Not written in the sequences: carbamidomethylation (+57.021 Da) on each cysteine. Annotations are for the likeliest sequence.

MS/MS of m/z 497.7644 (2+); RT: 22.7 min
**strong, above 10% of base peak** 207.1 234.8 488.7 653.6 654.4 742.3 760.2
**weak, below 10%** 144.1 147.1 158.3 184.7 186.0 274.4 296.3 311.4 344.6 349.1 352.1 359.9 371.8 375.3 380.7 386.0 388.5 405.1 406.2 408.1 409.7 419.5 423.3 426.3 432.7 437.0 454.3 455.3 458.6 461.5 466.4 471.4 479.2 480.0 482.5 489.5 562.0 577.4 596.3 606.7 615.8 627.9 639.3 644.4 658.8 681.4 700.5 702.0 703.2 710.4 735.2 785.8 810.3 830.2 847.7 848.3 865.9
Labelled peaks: a2 (207.1); b2 (234.8); y7^2 (380.7); y8^2 (454.3); prec-H2O^2 (488.7); y6 (703.2); y7-H2O (742.3); y7 (760.2); b8-H2O (830.2); b8 (848.3)
What it could be:
  SFGTNEVLK (99%)
Chemical formula: C44H71N11O15; Precursor error: +1.1 ppm; Cleavages seen: 4 of 8; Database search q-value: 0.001; Protein's organism: Trichococcus patagoniensis; Observed mass: 993.514 Da; Stretches of unproven order: T4-L8

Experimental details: Source organism: Trichococcus patagoniensis. Recorded for this sample: strain: DSM 18806T; material: cells; treatment: growth at 30 °C; extract: French press lysate, in-gel tryptic digest; fraction: gel slice d. Protein cleavage by trypsin. Spectra were acquired by CID fragmentation; the instrument was LTQ Orbitrap. Fragment tolerance: 0.5 m/z.